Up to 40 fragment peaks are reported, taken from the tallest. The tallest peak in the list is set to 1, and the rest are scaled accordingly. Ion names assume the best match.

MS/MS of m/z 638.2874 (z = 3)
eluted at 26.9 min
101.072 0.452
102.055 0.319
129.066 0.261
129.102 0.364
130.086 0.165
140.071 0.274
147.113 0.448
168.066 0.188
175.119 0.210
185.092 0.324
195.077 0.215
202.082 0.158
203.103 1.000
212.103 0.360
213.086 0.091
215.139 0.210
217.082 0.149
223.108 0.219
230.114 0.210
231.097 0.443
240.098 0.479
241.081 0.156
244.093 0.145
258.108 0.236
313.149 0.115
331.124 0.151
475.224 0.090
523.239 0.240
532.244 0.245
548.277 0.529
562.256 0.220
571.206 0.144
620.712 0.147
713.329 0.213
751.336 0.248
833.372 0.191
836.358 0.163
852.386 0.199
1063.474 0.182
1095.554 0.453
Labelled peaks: 101.072 is imm(Q); 102.055 is imm(E); 129.102 is y1-H2O+; 130.086 is y1-NH3+; 147.113 is y1+; 203.103 is a2+; 213.086 is b2-H2O+; 231.097 is b2+; 331.124 is internal-ESN; 548.277 is y10++; 713.329 is y13++; 833.372 is y15-NH3++; 1095.554 is y10+
Candidate: TEQESNEPSAHEENAIK
Match probability: 90%
Chemical formula: C77H121N23O34 | Calculated monoisotopic mass: 1911.8446 Da | Mass error: -2.2 ppm | Protein: Grunge, isoform J (Gug, M9PHT1) | Residues: 378-394 | Organism: Drosophila melanogaster | Neutral mass: 1911.840 Da | Order not fixed by the main ion series: T1-E2, Q3-E4, S5-E7, P8-I16

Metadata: Origin (species): Drosophila melanogaster. Protease for the digest: trypsin. Instrument: Q Exactive; fragmentation: HCD.